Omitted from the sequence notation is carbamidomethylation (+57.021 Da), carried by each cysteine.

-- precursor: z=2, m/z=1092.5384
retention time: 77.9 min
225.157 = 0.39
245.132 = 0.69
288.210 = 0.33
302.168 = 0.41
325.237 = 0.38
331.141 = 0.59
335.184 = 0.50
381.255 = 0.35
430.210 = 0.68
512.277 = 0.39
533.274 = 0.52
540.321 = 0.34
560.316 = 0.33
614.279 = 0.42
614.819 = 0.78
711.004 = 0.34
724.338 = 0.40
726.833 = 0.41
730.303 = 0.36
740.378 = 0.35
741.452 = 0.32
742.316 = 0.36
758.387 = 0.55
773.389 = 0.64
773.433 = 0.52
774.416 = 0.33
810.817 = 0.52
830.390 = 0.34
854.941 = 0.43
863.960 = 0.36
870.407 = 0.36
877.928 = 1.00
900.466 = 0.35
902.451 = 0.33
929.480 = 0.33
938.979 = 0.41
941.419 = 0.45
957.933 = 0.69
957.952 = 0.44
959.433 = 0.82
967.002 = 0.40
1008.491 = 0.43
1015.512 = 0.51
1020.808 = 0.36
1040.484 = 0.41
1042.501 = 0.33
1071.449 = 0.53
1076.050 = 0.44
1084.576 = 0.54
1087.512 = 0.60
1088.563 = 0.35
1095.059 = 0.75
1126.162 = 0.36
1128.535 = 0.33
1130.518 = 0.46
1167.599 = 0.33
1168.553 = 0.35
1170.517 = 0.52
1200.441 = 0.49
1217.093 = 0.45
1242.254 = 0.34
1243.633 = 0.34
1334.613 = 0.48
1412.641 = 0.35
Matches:
1. GIVCPFVEIEVAGAEYDSTK	90%
Molecular formula: C97H150N22O33S
Calculated monoisotopic mass: 2183.0456 Da
Bonds covered: 8 of 19
Protein's organism: Homo sapiens
Measured neutral mass: 2183.062 Da
Order not shown by the fragments: G1-V3, P5-V7, A12-A14, E15-K20
Peak annotations: y16++ 877.928, b4 430.210, b7 773.389, b9 1015.512, y9 941.419, y17++ 957.952, y10 1040.484, y6 742.316, b11 1243.633, b8 902.451

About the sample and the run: Sample source (organism): Homo sapiens. Digestion: trypsin. The peptides were measured on autoflex.